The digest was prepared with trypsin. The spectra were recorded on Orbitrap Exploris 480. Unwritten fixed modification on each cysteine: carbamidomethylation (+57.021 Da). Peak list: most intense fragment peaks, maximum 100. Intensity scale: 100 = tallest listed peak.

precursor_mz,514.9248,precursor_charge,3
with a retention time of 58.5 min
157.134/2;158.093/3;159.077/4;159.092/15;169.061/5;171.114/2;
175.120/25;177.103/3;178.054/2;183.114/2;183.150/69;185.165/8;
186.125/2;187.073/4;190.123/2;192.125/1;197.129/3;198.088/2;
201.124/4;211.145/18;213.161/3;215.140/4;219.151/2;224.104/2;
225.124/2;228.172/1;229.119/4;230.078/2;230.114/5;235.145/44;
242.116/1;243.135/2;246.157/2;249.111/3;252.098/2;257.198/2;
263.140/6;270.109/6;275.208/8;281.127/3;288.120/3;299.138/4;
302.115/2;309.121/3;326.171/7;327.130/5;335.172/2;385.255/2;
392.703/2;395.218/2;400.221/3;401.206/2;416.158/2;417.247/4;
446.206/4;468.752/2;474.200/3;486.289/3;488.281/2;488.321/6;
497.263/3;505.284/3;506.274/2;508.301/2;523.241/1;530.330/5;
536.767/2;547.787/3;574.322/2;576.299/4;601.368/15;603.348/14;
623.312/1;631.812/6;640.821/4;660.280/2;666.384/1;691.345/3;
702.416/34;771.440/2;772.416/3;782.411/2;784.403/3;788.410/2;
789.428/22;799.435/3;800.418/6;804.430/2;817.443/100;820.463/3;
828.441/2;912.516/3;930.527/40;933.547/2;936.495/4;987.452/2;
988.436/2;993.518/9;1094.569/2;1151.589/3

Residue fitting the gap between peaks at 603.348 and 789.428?
Observed difference: 186.080. Matching residue: tryptophan (W). Residue mass: 186.079.

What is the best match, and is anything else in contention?
1. YVEGTGFWDNVKK 0.99

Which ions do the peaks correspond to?
159.092,imm. W
235.145,a2
257.198,y2-H2O
263.140,b2
270.109,EGT-H2O internal
275.208,y2
288.120,EGT internal
395.218,y6^2
416.158,WDN internal
468.752,y7^2
488.321,y4
497.263,y8^2
547.787,y9^2
576.299,y10^2
603.348,y5
631.812,y11-H2O^2
640.821,y11^2
789.428,y6
936.495,y7
993.518,y8
1094.569,y9
1151.589,y10

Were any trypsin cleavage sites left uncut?
The count is 1, after K12.